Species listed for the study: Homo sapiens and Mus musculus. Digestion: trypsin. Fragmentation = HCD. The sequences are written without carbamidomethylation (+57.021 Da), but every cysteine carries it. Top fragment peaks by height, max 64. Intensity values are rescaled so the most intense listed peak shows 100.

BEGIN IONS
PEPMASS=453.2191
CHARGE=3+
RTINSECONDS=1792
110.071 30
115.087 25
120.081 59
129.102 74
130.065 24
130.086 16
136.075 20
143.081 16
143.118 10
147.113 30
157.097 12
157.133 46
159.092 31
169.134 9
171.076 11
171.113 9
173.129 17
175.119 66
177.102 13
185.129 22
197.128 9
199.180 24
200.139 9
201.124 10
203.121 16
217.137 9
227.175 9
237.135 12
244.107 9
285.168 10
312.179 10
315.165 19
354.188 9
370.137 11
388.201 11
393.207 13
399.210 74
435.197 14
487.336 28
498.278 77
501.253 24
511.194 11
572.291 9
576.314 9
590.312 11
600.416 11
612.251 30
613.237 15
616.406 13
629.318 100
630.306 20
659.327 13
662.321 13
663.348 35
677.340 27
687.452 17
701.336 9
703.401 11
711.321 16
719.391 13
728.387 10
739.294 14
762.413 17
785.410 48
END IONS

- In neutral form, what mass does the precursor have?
  With 1.00728 as the proton mass, (m/z − 1.00728) × 3 = 1356.635 Da.

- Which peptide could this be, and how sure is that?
  - QSNGWGVMVSHR	99%

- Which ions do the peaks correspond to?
  110.071 is Imm-H; 159.092 is Imm-W; 175.119 is y1; 312.179 is y2; 315.165 is y5++; 370.137 is b4-NH3; 393.207 is y7++; 399.210 is y3; 498.278 is y4; 612.251 is b6-H2O; 613.237 is b6-NH3; 629.318 is y5; 711.321 is b7-H2O; 728.387 is y6; 785.410 is y7

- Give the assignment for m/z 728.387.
  What appears at m/z 728.387 is y6, namely the last 6 residues (VMVSHR), charge 1+.